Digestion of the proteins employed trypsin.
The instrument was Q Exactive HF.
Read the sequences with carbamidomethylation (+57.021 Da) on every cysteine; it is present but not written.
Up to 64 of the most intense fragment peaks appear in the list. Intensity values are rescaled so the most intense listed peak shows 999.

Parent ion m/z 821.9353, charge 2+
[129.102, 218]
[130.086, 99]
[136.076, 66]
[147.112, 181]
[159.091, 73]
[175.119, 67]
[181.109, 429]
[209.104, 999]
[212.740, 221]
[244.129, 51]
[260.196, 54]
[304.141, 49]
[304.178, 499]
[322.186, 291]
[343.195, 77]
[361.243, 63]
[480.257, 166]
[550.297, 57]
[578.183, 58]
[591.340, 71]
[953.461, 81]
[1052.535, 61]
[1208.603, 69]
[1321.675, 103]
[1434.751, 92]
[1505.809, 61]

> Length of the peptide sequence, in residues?
15 amino acid residues.

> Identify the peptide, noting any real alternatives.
{"HALLDTSTNVTETLK": 0.99}

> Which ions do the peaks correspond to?
y1-H2O	129.102
y1-NH3	130.086
y1	147.112
a2	181.109
b2	209.104
y2	260.196
b3-H2O	304.178
b3	322.186
y3	361.243
b5	550.297
y5	591.340
b9	953.461
b10	1052.535
y11	1208.603
y12	1321.675
y13	1434.751
y14	1505.809

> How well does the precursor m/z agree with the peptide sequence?
The theoretical value, m/z 821.9360, yields a relative error of -0.8 ppm.

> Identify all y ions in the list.
y1, y2, y3, y5, y11, y12, y13 and y14.